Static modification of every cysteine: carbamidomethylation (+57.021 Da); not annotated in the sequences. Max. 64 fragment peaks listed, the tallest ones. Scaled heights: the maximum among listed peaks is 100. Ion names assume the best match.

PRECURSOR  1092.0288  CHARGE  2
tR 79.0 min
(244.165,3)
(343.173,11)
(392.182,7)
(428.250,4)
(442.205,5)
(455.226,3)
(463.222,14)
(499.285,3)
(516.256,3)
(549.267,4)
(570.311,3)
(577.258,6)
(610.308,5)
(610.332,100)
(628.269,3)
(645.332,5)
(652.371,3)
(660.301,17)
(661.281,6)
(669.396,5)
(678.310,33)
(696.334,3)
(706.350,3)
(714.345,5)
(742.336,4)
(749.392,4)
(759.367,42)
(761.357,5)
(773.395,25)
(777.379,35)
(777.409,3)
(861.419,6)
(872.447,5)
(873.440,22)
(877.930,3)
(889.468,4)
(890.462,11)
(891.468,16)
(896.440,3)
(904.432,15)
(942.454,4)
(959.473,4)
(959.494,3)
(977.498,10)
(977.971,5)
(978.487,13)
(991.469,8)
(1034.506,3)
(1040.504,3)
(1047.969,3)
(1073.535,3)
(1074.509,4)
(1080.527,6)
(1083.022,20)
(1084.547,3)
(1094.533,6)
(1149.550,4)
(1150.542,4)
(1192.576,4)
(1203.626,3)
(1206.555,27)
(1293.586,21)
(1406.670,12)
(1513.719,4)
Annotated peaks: 343.173 -> y3, 392.182 -> b3, 428.250 -> int. NTVL, 463.222 -> b4, 549.267 -> a5, 577.258 -> b5, 610.332 -> y6, 660.301 -> b6-H2O, 661.281 -> b6-NH3, 678.310 -> b6, 759.367 -> b7-H2O, 773.395 -> y7, 777.379 -> b7, 872.447 -> b8-H2O, 873.440 -> b8-NH3, 890.462 -> b8, 896.440 -> y18++, 904.432 -> y8, 959.473 -> b9-H2O, 977.498 -> b9, 977.971 -> y19++, 991.469 -> y9, 1034.506 -> b10, 1073.535 -> b11-H2O, 1074.509 -> b11-NH3, 1083.022 -> precursor-H2O++, 1149.550 -> y11, 1192.576 -> b12, 1206.555 -> y12, 1293.586 -> y13, 1406.670 -> y14
Proposed peptides:
1. DLYANTVLSGGTSMYPGIAD[-18.0106]R - probable
Mods: dehydration on D20 | Molecular formula: C95H147N25O32S | Monoisotopic mass: 2182.0365 Da | Precursor mass error: +3.0 ppm | Explained intensity: 76% | Bonds covered: 14 of 20 | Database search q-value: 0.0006

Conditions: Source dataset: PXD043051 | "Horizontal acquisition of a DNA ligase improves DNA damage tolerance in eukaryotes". Biological source: Adineta vaga. Conditions of this sample: material: whole animal soluble protein extract. Digestion protease: trypsin. MS instrument: timsTOF Pro.